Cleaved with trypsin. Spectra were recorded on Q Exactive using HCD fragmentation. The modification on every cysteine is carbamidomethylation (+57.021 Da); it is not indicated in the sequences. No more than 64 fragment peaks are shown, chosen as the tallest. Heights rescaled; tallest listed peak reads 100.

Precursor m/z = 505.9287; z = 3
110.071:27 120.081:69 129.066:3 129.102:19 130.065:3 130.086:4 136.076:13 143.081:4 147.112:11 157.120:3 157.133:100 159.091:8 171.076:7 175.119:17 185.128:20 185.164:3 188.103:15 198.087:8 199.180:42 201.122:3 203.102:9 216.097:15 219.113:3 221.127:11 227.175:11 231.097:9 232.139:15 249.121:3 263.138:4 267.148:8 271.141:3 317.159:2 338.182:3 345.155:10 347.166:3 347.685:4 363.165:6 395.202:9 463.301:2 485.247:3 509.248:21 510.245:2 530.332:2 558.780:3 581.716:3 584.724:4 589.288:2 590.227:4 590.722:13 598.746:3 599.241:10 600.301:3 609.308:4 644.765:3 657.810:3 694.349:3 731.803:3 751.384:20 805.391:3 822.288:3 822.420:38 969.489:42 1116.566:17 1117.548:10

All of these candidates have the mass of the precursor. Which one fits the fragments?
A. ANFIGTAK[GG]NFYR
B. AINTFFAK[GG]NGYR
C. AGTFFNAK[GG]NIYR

Which one? B, AINTFFAK[GG]NGYR.

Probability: 99%
Identified fragments: 120.08 [immonium F], 136.08 [immonium Y], 157.13 [a2], 175.12 [y1], 185.13 [b2], 188.10 [int. NT-CO], 198.09 [int. NT-H2O], 216.10 [int. NT], 219.11 [int. FA], 221.13 [int. TF-CO], 249.12 [int. TF], 338.18 [y2], 345.16 [int. NTF-H2O], 363.17 [int. NTF], 395.20 [y3], 485.25 [y7++], 509.25 [y4], 558.78 [y8++], 600.30 [y9-H2O++], 609.31 [y9++], 657.81 [y10-NH3++], 694.35 [b6], 751.38 [y5], 805.39 [y6-NH3], 822.42 [y6], 969.49 [y7], 1116.57 [y8]